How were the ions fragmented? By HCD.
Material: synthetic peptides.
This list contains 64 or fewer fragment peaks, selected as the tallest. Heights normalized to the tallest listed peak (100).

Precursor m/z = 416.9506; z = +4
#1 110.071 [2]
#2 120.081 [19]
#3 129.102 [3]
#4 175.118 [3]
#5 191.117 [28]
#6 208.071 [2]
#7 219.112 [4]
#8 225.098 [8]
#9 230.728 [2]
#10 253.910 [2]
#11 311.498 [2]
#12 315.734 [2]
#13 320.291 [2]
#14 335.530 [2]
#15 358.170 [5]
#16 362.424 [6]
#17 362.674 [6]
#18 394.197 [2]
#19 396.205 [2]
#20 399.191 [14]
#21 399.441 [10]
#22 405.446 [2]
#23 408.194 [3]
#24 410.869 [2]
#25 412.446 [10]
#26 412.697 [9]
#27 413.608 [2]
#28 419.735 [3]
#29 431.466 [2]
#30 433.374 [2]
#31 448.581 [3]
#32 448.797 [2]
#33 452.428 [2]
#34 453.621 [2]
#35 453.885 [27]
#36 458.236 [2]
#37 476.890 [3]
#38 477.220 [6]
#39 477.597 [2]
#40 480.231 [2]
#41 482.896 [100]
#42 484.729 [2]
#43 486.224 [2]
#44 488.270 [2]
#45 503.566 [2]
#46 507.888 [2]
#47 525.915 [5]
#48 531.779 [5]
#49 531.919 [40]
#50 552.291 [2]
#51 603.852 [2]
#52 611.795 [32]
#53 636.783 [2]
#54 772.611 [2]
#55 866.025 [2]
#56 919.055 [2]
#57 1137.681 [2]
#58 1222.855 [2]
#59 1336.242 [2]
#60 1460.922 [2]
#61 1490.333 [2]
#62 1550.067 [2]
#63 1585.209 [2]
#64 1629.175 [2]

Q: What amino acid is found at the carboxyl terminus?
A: R, arginine.

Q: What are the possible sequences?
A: AFSHC(cam)SHLRQHER, 99%

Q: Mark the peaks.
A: 110.071 immonium H, 120.081 immonium F, 175.118 y1+, 191.117 a2+, 219.112 b2+, 225.098 SH internal, 362.424 y11++++, 362.674 y11++++ iso1, 399.191 y12++++, 399.441 y12++++ iso1, 408.194 y9+++, 412.446 prec-H2O++++, 412.697 prec-NH3++++, 419.735 y6++, 453.885 y10+++, 482.896 y11+++, 531.779 y8++, 531.919 y12+++, 611.795 y9++